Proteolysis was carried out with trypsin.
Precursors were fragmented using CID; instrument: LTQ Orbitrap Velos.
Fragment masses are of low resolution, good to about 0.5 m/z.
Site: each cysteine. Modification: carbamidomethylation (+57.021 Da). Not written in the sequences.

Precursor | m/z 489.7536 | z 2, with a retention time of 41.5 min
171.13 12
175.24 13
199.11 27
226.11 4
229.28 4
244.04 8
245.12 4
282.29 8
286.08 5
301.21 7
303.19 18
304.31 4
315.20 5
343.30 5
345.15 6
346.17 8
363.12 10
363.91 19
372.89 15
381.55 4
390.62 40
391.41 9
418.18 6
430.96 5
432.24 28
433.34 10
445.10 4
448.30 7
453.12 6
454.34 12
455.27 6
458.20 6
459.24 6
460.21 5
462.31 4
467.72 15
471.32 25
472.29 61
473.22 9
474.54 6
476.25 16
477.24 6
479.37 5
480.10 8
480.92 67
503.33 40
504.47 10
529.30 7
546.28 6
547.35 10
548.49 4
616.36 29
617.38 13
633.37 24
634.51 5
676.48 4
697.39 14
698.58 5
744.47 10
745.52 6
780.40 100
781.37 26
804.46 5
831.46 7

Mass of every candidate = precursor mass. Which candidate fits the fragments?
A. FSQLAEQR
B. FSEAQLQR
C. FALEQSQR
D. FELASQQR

A, peptide FSQLAEQR.

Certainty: very high
Annotation:
175.24  y1
286.08  y2-NH3
303.19  y2
345.15  b3-H2O
346.17  b3-NH3
363.12  b3
363.91  y6-H2O++
372.89  y6++
432.24  y3
433.34  y3 isotope
448.30  a4
458.20  b4-H2O
459.24  b4-NH3
476.25  b4
477.24  b4 isotope
480.92  precursor-H2O++
503.33  y4
504.47  y4 isotope
529.30  b5-H2O
547.35  b5
548.49  b5 isotope
616.36  y5
617.38  y5 isotope
676.48  b6
744.47  y6
745.52  y6 isotope
804.46  b7
831.46  y7